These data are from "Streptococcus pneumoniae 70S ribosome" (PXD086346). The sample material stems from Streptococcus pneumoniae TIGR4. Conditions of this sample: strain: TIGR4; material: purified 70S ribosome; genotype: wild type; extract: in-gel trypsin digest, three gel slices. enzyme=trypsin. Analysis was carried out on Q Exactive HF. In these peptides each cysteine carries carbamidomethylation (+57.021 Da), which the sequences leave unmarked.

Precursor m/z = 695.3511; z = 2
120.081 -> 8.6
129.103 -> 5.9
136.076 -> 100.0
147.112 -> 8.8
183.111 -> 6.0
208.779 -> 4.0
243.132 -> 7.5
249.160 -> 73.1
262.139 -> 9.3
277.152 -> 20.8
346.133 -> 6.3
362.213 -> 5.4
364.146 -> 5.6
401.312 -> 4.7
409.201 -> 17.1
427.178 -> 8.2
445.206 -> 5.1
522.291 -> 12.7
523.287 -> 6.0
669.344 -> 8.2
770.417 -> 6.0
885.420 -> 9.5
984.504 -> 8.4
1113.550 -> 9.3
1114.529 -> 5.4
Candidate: YLEVDTFLFDK (near certain, 99%)
PTMs: none
Theoretical neutral mass: 1388.6864 Da
Bond coverage: 8 of 10
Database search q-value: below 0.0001
From protein: Cd(2+)-exporting ATPase (SP_2101, A0A0H2US09)
Location: 375-385
Measured neutral mass: 1388.688 Da
Residues whose order the peaks leave open: Y1-L2, T6-F7
Labelled peaks: 120.081 [imm F], 129.103 [y1-H2O+], 136.076 [imm Y], 147.112 [y1+], 243.132 [internal LE], 249.160 [a2+], 262.139 [y2+], 277.152 [b2+], 364.146 [internal DTF], 409.201 [y3+], 522.291 [y4+], 770.417 [y6+], 885.420 [y7+], 984.504 [y8+], 1113.550 [y9+]